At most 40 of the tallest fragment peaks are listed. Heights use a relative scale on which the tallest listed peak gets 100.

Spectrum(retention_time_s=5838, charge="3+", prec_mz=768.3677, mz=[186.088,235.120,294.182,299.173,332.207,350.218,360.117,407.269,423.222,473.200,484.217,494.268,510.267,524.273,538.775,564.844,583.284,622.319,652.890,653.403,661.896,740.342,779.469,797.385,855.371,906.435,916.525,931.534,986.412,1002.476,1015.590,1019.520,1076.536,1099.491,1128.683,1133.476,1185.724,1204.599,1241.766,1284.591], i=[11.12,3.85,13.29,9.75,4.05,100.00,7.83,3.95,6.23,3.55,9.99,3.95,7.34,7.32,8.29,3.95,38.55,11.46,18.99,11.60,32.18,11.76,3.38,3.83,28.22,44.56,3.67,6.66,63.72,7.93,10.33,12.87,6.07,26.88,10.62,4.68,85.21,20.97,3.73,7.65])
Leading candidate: (carb)-TTTHVPPELGQIMDSETFEK 98%
Mods: carbamylation on the N-terminus; Formula: C99H155N25O36S; Theoretical neutral mass: 2302.0787 Da; Share of listed intensity explained: 51%; Source protein: CAAX prenyl protease 1 homolog (ZMPSTE24, O75844); Organism: Homo sapiens; Order not fixed by the main ion series: T1-H4, P6-E8, S15-E16, F18-K20
Interpreted peaks: int GQ 186.09, int VPP 294.18, int LGQ 299.17, y3 423.22, b4 484.22, b9++ 510.27, y4 524.27, b10++ 538.78, b5 583.28, int PPELGQ 622.32, y6 740.34, y7 855.37, b8 906.44, y8 986.41, b9 1019.52, b10 1076.54, y9 1099.49, b11 1204.60, y11 1284.59

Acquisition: Species of origin: Homo sapiens. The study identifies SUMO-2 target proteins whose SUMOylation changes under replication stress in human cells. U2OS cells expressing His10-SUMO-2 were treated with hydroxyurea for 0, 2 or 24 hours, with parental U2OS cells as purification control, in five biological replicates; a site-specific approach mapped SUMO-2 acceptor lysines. The sample was digested using trypsin. Note that fragmentation was by HCD.